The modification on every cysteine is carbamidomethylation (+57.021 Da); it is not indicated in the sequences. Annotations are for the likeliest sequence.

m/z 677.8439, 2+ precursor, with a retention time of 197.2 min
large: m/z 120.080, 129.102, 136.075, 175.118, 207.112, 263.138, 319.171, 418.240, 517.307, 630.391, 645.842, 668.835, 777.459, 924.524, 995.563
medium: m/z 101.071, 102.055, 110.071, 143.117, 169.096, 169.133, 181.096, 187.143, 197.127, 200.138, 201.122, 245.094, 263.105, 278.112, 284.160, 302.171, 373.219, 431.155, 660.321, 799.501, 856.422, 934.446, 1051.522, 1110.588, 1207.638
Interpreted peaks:
120.080	F immonium
645.842	prec-64(2+)
777.459	y7
924.524	y8
175.118	y1
517.307	y5
418.240	y4
995.563	y9
630.391	y6
319.171	y3
668.835	prec-18(2+)
431.155	b4
181.096	b2-64
1110.588	y10
245.094	b2
1207.638	y11
Proposed sequence: M(ox)PDAFFLVVGSR
Chance of being right: 99%
Mods: oxidation on M1
Elemental formula: C62H95N15O17S
Matched intensity: 54%
Bonds covered: 10 of 11
Precursor neutral mass: 1353.673 Da
Order taken from the database: G10-S11

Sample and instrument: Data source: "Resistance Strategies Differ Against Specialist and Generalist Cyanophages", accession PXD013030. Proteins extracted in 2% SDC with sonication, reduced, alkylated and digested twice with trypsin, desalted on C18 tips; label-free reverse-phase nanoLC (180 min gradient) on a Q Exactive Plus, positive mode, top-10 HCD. Conditions of this sample: organism: Synechococcus; treatment: cyanophage infection. Protein digestion was performed with trypsin. These are HCD spectra.